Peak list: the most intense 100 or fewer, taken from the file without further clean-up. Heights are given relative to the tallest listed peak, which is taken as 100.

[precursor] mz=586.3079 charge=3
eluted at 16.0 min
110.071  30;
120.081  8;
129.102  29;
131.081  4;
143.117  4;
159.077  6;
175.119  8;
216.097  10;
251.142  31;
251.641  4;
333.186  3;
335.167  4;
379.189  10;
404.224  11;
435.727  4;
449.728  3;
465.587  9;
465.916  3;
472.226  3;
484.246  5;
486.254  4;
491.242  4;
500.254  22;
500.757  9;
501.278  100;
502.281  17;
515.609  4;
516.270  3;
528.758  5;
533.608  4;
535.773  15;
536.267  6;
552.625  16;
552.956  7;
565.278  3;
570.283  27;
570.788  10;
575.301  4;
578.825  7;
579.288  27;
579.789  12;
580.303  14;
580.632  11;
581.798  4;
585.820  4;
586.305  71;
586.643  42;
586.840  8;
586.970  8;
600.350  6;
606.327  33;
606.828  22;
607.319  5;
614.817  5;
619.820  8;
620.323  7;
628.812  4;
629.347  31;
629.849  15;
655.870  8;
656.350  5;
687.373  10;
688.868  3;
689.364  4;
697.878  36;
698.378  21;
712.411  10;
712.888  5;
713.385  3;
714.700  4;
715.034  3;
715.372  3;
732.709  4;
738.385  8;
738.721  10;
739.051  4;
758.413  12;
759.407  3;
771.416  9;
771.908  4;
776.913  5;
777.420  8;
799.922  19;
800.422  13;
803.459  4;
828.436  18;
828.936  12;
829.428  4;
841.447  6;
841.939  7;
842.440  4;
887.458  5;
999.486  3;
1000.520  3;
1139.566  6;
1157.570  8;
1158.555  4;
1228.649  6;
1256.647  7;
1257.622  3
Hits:
- TGGFHTRIEASVPAGTR: 0.99
Modifications: none
Calculated mass: 1755.9016 Da
Intensity explained: 72%
Bonds covered: 15 of 16
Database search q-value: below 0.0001
Source protein: exo-alpha-sialidase (Amuc_1835, B2UN42)
Location: 120-136
Species: Akkermansia muciniphila
Precursor neutral mass: 1755.902 Da
Order not shown by the fragments: G15-T16
Fragment assignments: 110.071 is imm. H, 120.081 is imm. F, 131.081 is a2+, 159.077 is b2+, 175.119 is y1+, 216.097 is b3+, 251.142 is y5++, 333.186 is y3+, 379.189 is b7++, 404.224 is y4+, 435.727 is b8++, 484.246 is y5-NH3+, 491.242 is b9-H2O++, 500.254 is b9++, 500.757 is b9++ isotope, 501.278 is y5+, 502.281 is y5+ isotope, 535.773 is b10++, 552.625 is y16+++, 552.956 is y16+++ isotope, 570.283 is b11-H2O++, 570.788 is b11-H2O++ isotope, 578.825 is y11++, 579.288 is b11++, 579.789 is b11++ isotope, 580.303 is prec-H2O+++, 586.305 is prec+++, 586.643 is prec+++ isotope, 600.350 is y6+, 619.820 is b12-H2O++, 620.323 is b12-H2O++ isotope, 628.812 is b12++, 629.347 is y12++, 629.849 is y12++ isotope, 687.373 is y7+, 688.868 is y13-H2O++, 689.364 is y13-NH3++, 697.878 is y13++, 698.378 is y13++ isotope, 758.413 is y8+, 771.416 is y14++, 799.922 is y15++, 800.422 is y15++ isotope, 828.436 is y16++, 828.936 is y16++ isotope, 887.458 is y9+, 999.486 is b9+, 1139.566 is b11-H2O+, 1157.570 is b11+, 1228.649 is a12+, 1256.647 is b12+

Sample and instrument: This sample is of Akkermansia muciniphila ATCC BAA-835 origin. The study examines how the gut bacterium Akkermansia muciniphila MucT adapts at the proteome level to dietary proanthocyanidins, with attention to iron acquisition and xenosiderophore uptake. Cultures were grown in basal medium with cranberry PACs, grape skin PACs, urolithin A or a vehicle control, in triplicate, and harvested after 12 and 21 hours. Sample details: strain: MucT (ATCC BAA-835); material: cells; medium: basal medium; treatment: vehicle control; time: 21 h. The protease here was trypsin. Note that the data were acquired on Orbitrap Exploris 480 with HCD fragmentation.